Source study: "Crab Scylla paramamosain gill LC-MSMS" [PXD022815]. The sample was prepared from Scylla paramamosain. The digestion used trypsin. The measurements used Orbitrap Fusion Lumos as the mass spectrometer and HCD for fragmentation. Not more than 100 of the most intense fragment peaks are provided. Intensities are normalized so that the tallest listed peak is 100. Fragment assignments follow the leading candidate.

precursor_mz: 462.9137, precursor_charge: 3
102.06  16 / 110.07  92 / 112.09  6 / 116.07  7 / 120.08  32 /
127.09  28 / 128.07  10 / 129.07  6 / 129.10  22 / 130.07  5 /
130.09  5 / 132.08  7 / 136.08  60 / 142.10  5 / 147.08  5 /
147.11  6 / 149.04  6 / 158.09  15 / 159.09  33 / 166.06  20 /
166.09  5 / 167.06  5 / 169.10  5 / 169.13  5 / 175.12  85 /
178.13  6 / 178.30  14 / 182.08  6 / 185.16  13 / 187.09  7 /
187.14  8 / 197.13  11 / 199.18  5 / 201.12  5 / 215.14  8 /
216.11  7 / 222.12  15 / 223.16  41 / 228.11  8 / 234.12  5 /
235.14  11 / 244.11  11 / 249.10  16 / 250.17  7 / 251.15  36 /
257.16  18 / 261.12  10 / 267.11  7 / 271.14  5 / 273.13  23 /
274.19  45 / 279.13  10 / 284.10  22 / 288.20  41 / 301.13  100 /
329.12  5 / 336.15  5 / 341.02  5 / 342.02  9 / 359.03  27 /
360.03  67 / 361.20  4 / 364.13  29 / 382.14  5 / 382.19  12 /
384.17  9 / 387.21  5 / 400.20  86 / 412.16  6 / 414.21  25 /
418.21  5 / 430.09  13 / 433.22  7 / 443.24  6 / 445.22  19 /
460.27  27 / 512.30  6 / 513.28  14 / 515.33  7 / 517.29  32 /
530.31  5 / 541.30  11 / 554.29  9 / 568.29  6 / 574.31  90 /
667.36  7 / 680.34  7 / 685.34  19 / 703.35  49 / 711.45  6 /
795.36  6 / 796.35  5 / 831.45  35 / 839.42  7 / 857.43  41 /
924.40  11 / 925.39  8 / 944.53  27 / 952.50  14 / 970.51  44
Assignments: 175.12: y1 +R; 274.19: y2 +V; 460.27: y3 +W; 517.29: y4 +G; 574.31: y5 +G; 703.35: y6 +E; 400.20: b3 +VYH; 513.28: b4 +I; 158.09: y1-NH3; 257.16: y2-NH3; 443.24: y3-NH3; 222.12: y3-NH3^2; 685.34: y6-H2O; 857.43: y7-NH3; 970.51: y8-NH3; 554.29: y9-NH3^2; 382.19: b3-H2O; 667.36: b5-NH3; 235.14: a2; 216.11: internal GW-CO; 223.16: internal HI-CO; 244.11: internal GW; 251.15: internal HI; 273.13: internal YH-CO; 301.13: internal YH; 414.21: internal YHI; 102.06: imm E; 110.07: imm H; 112.09: imm R-NH3; 136.08: imm Y; 159.09: imm W
Suggested sequence: VYHIK[+43.0058]EGGWVR [75%]; alternatively [+43.0058]-VYHIKEGGWVR [15%]
Positional isomers that this scan does not fully resolve.
Species: Scylla paramamosain